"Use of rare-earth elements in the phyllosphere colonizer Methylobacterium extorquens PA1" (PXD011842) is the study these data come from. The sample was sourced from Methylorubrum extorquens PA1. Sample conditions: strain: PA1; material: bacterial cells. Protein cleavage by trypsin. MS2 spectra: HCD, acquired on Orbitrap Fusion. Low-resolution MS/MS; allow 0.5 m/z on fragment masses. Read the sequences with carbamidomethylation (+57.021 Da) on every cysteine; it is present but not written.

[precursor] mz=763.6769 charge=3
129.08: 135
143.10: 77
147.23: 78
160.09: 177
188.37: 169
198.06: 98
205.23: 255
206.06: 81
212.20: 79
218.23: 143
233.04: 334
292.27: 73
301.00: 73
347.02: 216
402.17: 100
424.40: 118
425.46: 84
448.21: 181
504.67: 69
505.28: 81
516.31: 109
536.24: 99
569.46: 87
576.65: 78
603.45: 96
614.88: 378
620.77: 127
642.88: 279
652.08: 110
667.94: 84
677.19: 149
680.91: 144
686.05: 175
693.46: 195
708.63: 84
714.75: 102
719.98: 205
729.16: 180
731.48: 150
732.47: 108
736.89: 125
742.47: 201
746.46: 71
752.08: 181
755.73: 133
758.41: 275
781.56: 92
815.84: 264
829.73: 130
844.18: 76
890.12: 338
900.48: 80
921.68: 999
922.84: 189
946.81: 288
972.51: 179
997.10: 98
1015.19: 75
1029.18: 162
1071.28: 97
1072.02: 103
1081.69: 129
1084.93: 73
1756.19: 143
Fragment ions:
ion	m/z
y1-H2O	129.08
y1	147.23
b2	233.04
b3 or y3	347.02
b4	448.21
y15(3+)	614.88
y10(2+)	620.77
y18(3+)	719.98
y13(2+)	815.84
b15-NH3(2+)	890.12
y15(2+)	921.68
y17(2+)	1029.18
b18(2+)	1072.02
Leading candidate: MTNTPNYEVPTEM[Oxidation]RDFAEK (90%)
Chemical formula: C97H149N25O35S2; Calculated mass: 2288.0089 Da; Mass error: -0.0 ppm; Bonds covered: 6 of 18; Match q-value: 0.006; Precursor neutral mass: 2288.009 Da